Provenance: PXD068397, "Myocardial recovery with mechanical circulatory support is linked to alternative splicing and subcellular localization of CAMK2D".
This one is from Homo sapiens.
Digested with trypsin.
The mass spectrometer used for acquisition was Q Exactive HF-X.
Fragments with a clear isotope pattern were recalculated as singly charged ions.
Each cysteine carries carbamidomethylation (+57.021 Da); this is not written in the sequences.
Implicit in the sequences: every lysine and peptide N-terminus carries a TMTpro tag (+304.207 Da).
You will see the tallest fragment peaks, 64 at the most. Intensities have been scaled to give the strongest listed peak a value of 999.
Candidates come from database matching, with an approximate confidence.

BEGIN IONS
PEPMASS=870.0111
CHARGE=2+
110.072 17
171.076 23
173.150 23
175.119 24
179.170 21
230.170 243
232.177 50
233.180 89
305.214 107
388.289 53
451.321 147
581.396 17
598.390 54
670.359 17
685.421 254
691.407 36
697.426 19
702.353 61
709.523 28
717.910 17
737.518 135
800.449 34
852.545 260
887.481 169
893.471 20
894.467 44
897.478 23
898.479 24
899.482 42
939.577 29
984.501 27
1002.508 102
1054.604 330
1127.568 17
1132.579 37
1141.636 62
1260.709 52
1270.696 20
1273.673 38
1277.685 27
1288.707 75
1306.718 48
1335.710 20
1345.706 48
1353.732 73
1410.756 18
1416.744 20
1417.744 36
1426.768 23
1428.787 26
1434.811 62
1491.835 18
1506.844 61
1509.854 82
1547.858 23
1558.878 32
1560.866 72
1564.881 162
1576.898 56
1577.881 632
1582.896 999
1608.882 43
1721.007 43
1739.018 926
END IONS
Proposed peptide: KDSDSFK 99%
PTMs: only the fixed ones; Molecular formula: C59[13C]21H130N12[15N]6O23; Calculated mass: 1738.0083 Da; Share of listed intensity explained: 44%; Source protein: Integrin beta-1 (ITGB1, P05556); Protein positions: 438-444; Taxon: Homo sapiens; Stretches of unproven order: none
Peaks accounted for: 305.214 intact tag | 451.321 y1 | 598.390 y2 | 685.421 y3 | 709.523 a1 | 737.518 b1 | 800.449 y4 | 852.545 b2 | 887.481 y5 | 939.577 b3 | 984.501 y6-18 | 1002.508 y6 | 1054.604 b4 | 1141.636 b5 | 1260.709 a6 | 1270.696 b6-18 | 1288.707 b6 | 1739.018 precursor